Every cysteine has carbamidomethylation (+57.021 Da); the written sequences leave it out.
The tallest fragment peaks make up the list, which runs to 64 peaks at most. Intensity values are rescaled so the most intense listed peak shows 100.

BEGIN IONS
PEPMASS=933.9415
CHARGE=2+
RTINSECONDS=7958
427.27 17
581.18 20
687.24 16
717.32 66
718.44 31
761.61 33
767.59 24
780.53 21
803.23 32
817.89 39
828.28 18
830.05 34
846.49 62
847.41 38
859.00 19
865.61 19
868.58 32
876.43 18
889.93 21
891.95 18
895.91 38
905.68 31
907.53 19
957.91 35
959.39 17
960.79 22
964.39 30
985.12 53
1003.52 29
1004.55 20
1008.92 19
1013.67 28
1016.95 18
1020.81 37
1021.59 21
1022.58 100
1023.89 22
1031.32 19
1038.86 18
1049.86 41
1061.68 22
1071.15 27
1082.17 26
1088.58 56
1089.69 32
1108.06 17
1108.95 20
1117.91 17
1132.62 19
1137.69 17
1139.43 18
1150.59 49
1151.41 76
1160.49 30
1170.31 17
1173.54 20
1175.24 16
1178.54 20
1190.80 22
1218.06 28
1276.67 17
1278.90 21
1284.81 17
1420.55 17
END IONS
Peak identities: y6 717.32, y7 846.49, y9 1088.58, b10 1150.59, y7 iso1 847.41, y9 iso1 1089.69, y6 iso1 718.44, b9-H2O 1003.52, b10-H2O 1132.62, y8 959.39
Interpretation: DSYQTLAELEPSWNLT
Confidence in the match: 0.90
Not ruled out: none close
Mods: none; Error: +0.1 ppm; Share of listed intensity explained: 22%; Backbone bonds with an ion: 4 of 15; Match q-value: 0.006; Neutral mass: 1865.868 Da

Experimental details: The origin of the sample is Schizosaccharomyces pombe OY26. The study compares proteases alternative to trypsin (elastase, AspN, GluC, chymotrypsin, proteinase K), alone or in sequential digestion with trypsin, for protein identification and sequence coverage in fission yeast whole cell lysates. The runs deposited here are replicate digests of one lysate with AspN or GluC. Digestion of the proteins employed Asp-N. Instrument = LTQ Orbitrap Elite; fragmentation = CID. The fragment scans are low resolution (about ±0.5 m/z).